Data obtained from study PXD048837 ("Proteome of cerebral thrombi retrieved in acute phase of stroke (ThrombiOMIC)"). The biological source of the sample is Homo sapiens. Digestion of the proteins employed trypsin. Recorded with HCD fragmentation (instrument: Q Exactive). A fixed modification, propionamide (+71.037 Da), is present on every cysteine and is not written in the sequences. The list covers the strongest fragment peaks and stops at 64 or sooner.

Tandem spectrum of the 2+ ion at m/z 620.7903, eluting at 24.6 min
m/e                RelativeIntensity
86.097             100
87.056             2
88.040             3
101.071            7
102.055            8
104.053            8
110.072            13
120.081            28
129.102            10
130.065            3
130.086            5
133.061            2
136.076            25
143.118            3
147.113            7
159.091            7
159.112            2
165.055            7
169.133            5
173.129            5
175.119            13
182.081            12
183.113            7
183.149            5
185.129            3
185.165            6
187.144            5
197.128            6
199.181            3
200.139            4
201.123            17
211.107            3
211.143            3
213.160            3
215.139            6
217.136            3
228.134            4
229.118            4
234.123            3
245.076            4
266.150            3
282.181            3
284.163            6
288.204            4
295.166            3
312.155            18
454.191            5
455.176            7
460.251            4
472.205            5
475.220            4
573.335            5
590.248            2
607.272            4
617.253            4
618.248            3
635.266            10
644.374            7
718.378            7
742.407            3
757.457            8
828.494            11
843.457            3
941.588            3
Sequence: QVEDYPVDIY, 75%; QVEDYPVDLY, 5%
Annotation under the best match:
* 86.10 = imm(L/I)
* 136.08 = imm(Y)
* 312.16 = int(PVD)
* 182.08 = y1
* 635.27 = b5
* 102.06 = imm(E)
* 101.07 = a1
* 455.18 = b4-NH3
* 472.21 = b4
* 454.19 = b4-H2O
* 617.25 = b5-H2O
* 607.27 = a5
* 200.14 = a2
* 228.13 = b2
* 475.22 = int(DYPV)
* 618.25 = b5-NH3
* 295.17 = y2
* 88.04 = imm(D)
* 211.11 = b2-NH3